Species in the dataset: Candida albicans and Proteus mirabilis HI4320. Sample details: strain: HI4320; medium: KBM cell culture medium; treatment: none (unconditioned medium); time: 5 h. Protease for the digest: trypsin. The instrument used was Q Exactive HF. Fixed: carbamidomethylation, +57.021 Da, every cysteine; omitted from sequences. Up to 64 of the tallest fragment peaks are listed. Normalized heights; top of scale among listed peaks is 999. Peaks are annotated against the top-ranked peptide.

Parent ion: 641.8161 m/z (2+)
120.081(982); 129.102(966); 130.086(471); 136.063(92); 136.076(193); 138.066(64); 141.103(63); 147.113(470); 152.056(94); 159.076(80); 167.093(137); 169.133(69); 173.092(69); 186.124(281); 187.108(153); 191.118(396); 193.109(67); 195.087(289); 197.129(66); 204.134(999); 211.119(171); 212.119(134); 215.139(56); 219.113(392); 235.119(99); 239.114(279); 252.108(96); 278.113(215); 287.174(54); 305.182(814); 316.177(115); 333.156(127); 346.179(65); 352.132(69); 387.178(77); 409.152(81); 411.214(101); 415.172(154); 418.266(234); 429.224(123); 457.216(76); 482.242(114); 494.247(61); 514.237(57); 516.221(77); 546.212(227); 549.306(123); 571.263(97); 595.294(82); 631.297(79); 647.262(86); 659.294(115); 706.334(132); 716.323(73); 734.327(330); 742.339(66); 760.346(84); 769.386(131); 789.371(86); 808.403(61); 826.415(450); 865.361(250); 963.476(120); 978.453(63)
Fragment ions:
120.081: imm(F)
129.102: y1-H2O
130.086: y1-NH3
136.076: imm(Y)
147.113: y1
159.076: internal TG
167.093: internal HG-CO
173.092: internal AT
186.124: y2-H2O
187.108: y2-NH3
191.118: a2
195.087: internal HG
197.129: internal LT-H2O
204.134: y2
211.119: internal TH-CO
215.139: internal LT
219.113: b2
239.114: internal TH
252.108: internal HGG
278.113: internal GGY
287.174: y3-H2O
305.182: y3
346.179: internal MLT
352.132: internal GYM
409.152: internal GGYM
415.172: internal HGGY
418.266: y4
429.224: a4
457.216: b4
482.242: y9^2+
514.237: b5
549.306: y5
571.263: b6
706.334: a7
716.323: b7-H2O
734.327: b7
769.386: y7
808.403: y8-H2O
826.415: y8
865.361: b8
963.476: y9
978.453: b9
First choice: FATHGGYMLTGK
Confidence in the match: 0.99
Modifications: none | Calculated mass: 1281.6176 Da | Precursor mass error: +0.0 ppm | Explained intensity: 83% | Backbone bonds with an ion: 10 of 11 | Protein match: Aldehyde-alcohol dehydrogenase (adhE, B4EXR9) | Residues whose order the peaks leave open: F1-A2